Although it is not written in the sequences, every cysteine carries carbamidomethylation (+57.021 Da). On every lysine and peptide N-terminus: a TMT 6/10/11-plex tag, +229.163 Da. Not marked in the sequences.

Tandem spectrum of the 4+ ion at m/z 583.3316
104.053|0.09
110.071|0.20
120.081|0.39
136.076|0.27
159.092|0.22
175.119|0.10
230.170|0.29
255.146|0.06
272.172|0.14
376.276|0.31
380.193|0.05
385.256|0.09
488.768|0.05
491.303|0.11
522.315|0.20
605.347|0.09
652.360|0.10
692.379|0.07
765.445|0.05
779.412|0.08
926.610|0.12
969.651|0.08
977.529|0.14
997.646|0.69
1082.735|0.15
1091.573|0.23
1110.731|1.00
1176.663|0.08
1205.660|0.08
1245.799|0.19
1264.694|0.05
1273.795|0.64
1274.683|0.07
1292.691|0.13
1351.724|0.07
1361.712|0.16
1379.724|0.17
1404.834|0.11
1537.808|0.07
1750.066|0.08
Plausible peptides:
  EKPLALYMFSSNDK, very strong
Mods: only the fixed ones | Chemical formula: C98[13C]12H175N20[15N]3O29S | Calculated monoisotopic mass: 2329.2960 Da | Precursor mass error: +0.5 ppm | Bond coverage: 10 of 13 | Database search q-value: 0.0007 | Organism: Homo sapiens | Measured neutral mass: 2329.297 Da | Residues whose order the peaks leave open: E1-L4
Annotation:
104.053,Imm-M
120.081,Imm-F
136.076,Imm-Y
230.170,intact tag
376.276,y1
491.303,y2
605.347,y3
692.379,y4
779.412,y5
926.610,b4
969.651,a5
997.646,b5
1082.735,a6
1110.731,b6
1245.799,a7
1273.795,b7
1404.834,b8

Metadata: The sample comes from Homo sapiens. The sample: material: esophageal biopsy; multiplexed: Barrett's esophagus, paired adjacent normal and non-Barrett's control biopsies. Protein cleavage by trypsin. These spectra were measured on Q Exactive HF-X. Fragment m/z values are singly charged equivalents where a charge could be assigned, and as recorded otherwise.